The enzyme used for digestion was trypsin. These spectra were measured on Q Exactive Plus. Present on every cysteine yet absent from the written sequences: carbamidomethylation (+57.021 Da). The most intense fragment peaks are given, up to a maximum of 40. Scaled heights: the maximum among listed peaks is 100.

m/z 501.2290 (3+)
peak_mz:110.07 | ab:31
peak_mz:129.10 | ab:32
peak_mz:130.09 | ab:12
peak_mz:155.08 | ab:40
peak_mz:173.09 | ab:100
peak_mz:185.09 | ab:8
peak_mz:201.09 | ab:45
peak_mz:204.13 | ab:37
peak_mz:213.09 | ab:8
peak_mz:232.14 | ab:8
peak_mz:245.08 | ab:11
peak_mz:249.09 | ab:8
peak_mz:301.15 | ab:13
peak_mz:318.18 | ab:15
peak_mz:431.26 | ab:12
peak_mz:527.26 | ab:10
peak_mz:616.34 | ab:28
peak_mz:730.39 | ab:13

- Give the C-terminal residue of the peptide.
  K, that is, lysine.

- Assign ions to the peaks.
  y2 (204.13), y3 (318.18), y4 (431.26), y6 (616.34), y7 (730.39), y10²⁺ (527.26), b2 (201.09), y1-H2O (129.10), y1-NH3 (130.09), y3-NH3 (301.15), a2 (173.09), int M[Oxidation]T (249.09), Imm-H (110.07)

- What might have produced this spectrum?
  AEM[Oxidation]TGEHNANLNGK, probability 99%

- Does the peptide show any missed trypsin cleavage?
  None present.

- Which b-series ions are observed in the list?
  b2.

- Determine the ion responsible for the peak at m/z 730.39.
  The ion at m/z 730.39 is y7, corresponding to the last 7 residues (NANLNGK), charge 1+.